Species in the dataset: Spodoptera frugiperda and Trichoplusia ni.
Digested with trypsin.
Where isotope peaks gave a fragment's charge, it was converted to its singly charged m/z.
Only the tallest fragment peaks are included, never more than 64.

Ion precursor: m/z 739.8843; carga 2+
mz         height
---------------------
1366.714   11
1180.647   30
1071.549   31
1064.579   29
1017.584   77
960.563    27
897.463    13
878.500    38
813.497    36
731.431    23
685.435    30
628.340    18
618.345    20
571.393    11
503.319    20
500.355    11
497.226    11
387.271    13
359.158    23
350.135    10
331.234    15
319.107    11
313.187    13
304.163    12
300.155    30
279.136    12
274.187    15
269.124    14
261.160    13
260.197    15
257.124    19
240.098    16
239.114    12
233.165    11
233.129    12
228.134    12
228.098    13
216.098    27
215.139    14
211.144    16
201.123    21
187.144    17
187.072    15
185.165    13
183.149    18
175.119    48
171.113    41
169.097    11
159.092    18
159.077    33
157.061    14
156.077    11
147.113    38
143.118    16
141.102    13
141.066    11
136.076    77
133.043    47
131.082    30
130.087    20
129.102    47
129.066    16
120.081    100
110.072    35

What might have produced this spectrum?
* ASQQWFIDTAALK | very high

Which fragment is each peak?
y1 = 147.113; y2 = 260.197; y3 = 331.234; y5 = 503.319; y6 = 618.345; y7 = 731.431; y8 = 878.500; y9 = 1064.579; b2 = 159.077; y1-H2O = 129.102; y1-NH3 = 130.087; b2-H2O = 141.066; b3-H2O = 269.124; a2 = 131.082; internal DTAA = 359.158; imm(F) = 120.081; imm(W) = 159.092

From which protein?
isoleucine--tRNA ligase (SFRICE_011310, A0A2H1VX30, Spodoptera frugiperda), residues 452 to 464 (other genes whose proteins hold it: 2).

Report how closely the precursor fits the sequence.
Calculation gives m/z 739.8855, hence an error of -1.7 ppm.

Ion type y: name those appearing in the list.
y1, y2, y3, y5, y6, y7, y8 and y9.

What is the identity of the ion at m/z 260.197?
That peak, m/z 260.197, is y2: the last 2 residues (LK), charge 1+.